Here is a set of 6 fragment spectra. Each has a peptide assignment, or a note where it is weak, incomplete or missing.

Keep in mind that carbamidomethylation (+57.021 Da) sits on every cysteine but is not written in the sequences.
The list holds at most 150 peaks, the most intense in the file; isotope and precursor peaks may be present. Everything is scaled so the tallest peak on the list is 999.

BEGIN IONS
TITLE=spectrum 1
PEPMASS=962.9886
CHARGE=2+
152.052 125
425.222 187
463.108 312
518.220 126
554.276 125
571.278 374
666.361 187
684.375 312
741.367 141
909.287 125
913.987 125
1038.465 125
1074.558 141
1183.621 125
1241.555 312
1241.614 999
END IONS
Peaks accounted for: 1241.614 y10 | 571.278 b6 | 913.987 parent-H3PO4²⁺
Proposed peptides: {"AAALDELIPGLLSEY(ph)NR": 0.45, "AAALDELIPGLLS(ph)EYNR": 0.10}
The fragments leave the site open.

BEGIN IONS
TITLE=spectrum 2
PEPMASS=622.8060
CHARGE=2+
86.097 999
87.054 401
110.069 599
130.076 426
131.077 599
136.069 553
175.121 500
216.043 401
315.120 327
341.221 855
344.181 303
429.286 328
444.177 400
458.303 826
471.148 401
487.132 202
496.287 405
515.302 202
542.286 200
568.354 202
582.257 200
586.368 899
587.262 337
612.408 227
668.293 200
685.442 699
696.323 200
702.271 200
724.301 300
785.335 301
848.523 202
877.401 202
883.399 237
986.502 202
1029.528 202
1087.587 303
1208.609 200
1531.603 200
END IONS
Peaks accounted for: 86.097 L/I immonium | 586.368 y5 | 341.221 int VQI | 458.303 y4 | 685.442 y6 | 175.121 y1 | 216.043 Y(ph) immonium | 1029.528 y8
Proposed peptides: {"SAGTY(ph)VQIVAR": 0.60, "S(ph)AGTYVQIVAR": 0.20, "SAGT(ph)YVQIVAR": 0.15}
The fragments leave the site open.

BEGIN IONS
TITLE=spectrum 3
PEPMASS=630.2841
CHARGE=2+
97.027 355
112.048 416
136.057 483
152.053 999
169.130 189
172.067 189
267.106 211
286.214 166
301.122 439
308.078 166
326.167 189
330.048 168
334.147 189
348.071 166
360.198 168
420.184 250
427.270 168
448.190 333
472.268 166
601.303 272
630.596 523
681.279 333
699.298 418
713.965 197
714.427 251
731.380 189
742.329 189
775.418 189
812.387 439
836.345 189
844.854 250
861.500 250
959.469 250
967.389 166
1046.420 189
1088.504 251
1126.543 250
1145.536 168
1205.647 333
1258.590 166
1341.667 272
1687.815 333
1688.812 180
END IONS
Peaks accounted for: 812.387 y6 | 699.298 y5 | 448.190 b4 | 681.279 y5-H2O | 1088.504 y8 | 472.268 y4-H3PO4 | 967.389 b8-NH3
Proposed peptides: {"NGEFIEIT(ph)EK": 0.90}

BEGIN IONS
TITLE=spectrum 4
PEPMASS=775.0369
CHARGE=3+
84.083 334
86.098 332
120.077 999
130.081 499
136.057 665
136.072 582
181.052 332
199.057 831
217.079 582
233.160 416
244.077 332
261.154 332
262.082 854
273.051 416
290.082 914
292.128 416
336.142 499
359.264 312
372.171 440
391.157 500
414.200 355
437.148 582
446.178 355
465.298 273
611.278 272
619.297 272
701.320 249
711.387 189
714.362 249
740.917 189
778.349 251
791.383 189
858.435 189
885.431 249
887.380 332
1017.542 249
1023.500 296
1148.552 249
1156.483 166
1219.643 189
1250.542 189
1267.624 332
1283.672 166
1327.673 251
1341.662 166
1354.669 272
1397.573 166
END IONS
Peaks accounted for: 290.082 b2 | 262.082 a2 | 136.072 Y immonium | 437.148 b3 | 391.157 int FEN | 86.098 L/I immonium | 1267.624 y10 | 359.264 y3 | 1354.669 y11
Proposed peptides: {"CEFLYQQSHFFENSFLVK": 0.90}

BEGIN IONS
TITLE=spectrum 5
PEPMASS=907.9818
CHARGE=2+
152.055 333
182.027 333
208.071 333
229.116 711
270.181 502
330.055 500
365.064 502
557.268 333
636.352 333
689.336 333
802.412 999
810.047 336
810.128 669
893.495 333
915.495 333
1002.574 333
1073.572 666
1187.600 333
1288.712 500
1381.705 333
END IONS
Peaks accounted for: 802.412 y7 | 1073.572 y10 | 270.181 b3 | 557.268 y5-H2O | 689.336 y6 | 915.495 y8 | 1187.600 y11
Proposed peptides: {"GLVEQTNASLLNENANK": 0.90}

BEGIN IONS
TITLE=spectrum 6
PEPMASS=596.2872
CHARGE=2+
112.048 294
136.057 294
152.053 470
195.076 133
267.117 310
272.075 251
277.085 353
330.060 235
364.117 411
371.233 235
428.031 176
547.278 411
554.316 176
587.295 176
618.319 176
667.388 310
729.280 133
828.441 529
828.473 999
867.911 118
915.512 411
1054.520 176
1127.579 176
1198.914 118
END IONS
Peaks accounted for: 828.473 y8 | 364.117 b3 | 277.085 b2 | 618.319 y6
Proposed peptides: {"M(ox)ESPLGSDLAR": 0.90}

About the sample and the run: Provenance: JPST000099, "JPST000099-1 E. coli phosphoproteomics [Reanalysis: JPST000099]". Sample: Escherichia coli. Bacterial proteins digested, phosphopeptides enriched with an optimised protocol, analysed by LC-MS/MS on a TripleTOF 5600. Protease used: trypsin. The instrument was TripleTOF 5600.